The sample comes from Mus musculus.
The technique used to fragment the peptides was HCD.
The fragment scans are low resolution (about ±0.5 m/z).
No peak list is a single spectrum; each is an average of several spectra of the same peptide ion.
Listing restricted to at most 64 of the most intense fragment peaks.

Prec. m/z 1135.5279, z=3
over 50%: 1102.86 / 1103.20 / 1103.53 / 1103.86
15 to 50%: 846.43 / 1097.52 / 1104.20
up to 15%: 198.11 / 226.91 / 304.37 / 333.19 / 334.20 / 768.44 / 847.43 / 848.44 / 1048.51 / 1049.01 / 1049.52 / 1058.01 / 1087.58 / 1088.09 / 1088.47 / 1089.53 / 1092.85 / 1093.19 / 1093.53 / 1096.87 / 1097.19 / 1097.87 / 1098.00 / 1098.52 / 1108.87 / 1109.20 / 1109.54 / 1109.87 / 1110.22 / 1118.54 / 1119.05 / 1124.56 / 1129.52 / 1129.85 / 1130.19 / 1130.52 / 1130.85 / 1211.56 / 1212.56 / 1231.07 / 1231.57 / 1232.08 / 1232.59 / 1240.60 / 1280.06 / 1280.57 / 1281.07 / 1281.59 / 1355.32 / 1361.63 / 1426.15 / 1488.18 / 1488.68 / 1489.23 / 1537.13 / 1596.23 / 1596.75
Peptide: (+144.10)-TSEFS(+79.97)APVSTILK(+144.10)FS(+79.97)LC(+57.02)DK(+144.10)AFWT(+79.97)P
P(correct): 45%
Alternative assignments: (+144.10)-TSEFS(+79.97)APVS(+79.97)TILK(+144.10)FSLC(+57.02)DK(+144.10)AFWT(+79.97)P [15%]; (+144.10)-TSEFS(+79.97)APVS(+79.97)TILK(+144.10)FS(+79.97)LC(+57.02)DK(+144.10)AFWTP [5%]; (+144.10)-TSEFS(+79.97)APVST(+79.97)ILK(+144.10)FSLC(+57.02)DK(+144.10)AFWT(+79.97)P [5%]
Localization is not certain.
Ions assigned for the first candidate:
m/z 333.19: b_2
m/z 846.43: b_7-H3PO4
m/z 1087.58: y_14++
m/z 1097.52: b_23+++
m/z 1103.20: p-H3PO4+++
m/z 1130.52: b_9
m/z 1280.06: y_18++
m/z 1361.63: y_9
m/z 1596.75: b_23-H3PO4++